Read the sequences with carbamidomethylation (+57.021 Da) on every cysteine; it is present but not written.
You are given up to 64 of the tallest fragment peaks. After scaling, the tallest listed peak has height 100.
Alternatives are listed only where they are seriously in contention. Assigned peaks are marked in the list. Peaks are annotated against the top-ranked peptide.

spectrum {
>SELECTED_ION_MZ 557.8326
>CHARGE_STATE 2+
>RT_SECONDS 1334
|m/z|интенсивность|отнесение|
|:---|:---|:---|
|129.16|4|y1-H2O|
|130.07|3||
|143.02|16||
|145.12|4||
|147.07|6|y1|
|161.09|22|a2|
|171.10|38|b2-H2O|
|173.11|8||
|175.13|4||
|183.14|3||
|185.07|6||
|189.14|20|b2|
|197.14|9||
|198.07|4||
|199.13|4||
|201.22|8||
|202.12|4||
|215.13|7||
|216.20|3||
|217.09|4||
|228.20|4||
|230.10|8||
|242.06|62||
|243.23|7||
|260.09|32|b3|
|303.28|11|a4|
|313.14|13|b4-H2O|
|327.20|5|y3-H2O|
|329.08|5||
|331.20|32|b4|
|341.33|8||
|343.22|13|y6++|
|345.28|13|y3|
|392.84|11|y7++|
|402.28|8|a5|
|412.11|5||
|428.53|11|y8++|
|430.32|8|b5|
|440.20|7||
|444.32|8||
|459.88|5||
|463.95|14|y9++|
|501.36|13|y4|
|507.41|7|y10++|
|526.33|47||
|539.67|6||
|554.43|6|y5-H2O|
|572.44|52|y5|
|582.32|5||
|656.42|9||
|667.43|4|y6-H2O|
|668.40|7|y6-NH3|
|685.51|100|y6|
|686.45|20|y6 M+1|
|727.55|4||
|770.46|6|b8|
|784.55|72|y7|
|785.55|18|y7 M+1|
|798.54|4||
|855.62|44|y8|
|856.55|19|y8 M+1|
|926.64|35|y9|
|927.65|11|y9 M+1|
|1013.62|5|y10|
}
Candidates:
1) TSAAVIARPTK | very strong
Modified residues: none
Elemental formula: C48H87N15O15
Calculated monoisotopic mass: 1113.6506 Da
Bonds covered: 9 of 10
Source protein: Type III restriction enzyme (MSMEI_1204, I7F7X4)
Protein positions: 505-515
Precursor neutral mass: 1113.651 Da
Order not shown by the fragments: P9-T10

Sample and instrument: The specimen is from Mycolicibacterium smegmatis. Sample conditions: material: whole cells; medium: Middlebrook 7H9; time: mid-exponential phase (OD600 0.8); genotype: wild type. Protein cleavage by trypsin. The spectra were recorded on Orbitrap Fusion. Fragment m/z values are accurate only to about 0.5.